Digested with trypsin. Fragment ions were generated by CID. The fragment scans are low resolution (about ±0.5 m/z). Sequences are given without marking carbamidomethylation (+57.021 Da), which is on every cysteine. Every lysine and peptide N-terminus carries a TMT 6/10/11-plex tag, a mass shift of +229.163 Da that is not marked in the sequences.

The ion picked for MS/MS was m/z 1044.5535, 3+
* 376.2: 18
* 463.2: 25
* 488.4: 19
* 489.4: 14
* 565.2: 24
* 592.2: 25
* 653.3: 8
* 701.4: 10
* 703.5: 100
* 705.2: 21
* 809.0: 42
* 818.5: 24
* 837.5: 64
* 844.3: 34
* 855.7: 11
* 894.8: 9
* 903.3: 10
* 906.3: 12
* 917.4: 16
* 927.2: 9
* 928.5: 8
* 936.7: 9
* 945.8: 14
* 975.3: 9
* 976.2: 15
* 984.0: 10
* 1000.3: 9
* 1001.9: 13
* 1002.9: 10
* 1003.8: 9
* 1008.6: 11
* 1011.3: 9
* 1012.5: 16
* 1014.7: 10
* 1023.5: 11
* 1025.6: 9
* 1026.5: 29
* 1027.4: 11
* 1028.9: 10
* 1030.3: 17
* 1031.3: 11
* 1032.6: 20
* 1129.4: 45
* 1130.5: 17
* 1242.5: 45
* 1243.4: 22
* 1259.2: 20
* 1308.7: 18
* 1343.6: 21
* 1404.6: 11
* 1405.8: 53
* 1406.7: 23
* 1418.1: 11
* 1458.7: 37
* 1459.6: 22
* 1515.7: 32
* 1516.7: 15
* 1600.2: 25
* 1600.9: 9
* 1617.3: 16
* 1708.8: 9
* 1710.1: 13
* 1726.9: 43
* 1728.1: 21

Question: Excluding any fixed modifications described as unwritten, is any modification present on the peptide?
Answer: None to report.

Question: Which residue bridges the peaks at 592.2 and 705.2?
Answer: The observed gap, 113.0, agrees with the residue mass of leucine or isoleucine (L/I), 113.1.

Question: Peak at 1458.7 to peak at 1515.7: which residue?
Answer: A difference of 57.0 is observed; it matches glycine (G), residue mass 57.0.

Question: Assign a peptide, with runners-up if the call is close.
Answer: EEDLQWVLTDGPNPPYMVLLESK
How sure: confident, 99%

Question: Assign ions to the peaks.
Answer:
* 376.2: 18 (y1)
* 463.2: 25 (y2)
* 488.4: 19 (none)
* 489.4: 14 (none)
* 565.2: 24 (none)
* 592.2: 25 (y3)
* 653.3: 8 (none)
* 701.4: 10 (none)
* 703.5: 100 (y10++)
* 705.2: 21 (y4)
* 809.0: 42 (y12++)
* 818.5: 24 (y5)
* 837.5: 64 (y13++)
* 844.3: 34 (b5)
* 855.7: 11 (none)
* 894.8: 9 (y14++)
* 903.3: 10 (none)
* 906.3: 12 (none)
* 917.4: 16 (y6)
* 927.2: 9 (none)
* 928.5: 8 (none)
* 936.7: 9 (none)
* 945.8: 14 (y15++)
* 975.3: 9 (none)
* 976.2: 15 (none)
* 984.0: 10 (none)
* 1000.3: 9 (none)
* 1001.9: 13 (y16++)
* 1002.9: 10 (none)
* 1003.8: 9 (none)
* 1008.6: 11 (none)
* 1011.3: 9 (none)
* 1012.5: 16 (b6-H2O)
* 1014.7: 10 (none)
* 1023.5: 11 (none)
* 1025.6: 9 (none)
* 1026.5: 29 (none)
* 1027.4: 11 (none)
* 1028.9: 10 (none)
* 1030.3: 17 (b6)
* 1031.3: 11 (b6 isotope)
* 1032.6: 20 (none)
* 1129.4: 45 (b7)
* 1130.5: 17 (b7 isotope)
* 1242.5: 45 (b8)
* 1243.4: 22 (b8 isotope)
* 1259.2: 20 (none)
* 1308.7: 18 (y9)
* 1343.6: 21 (b9)
* 1404.6: 11 (none)
* 1405.8: 53 (y10)
* 1406.7: 23 (y10 isotope)
* 1418.1: 11 (none)
* 1458.7: 37 (b10)
* 1459.6: 22 (b10 isotope)
* 1515.7: 32 (b11)
* 1516.7: 15 (b11 isotope)
* 1600.2: 25 (none)
* 1600.9: 9 (none)
* 1617.3: 16 (none)
* 1708.8: 9 (b13-H2O)
* 1710.1: 13 (none)
* 1726.9: 43 (b13)
* 1728.1: 21 (none)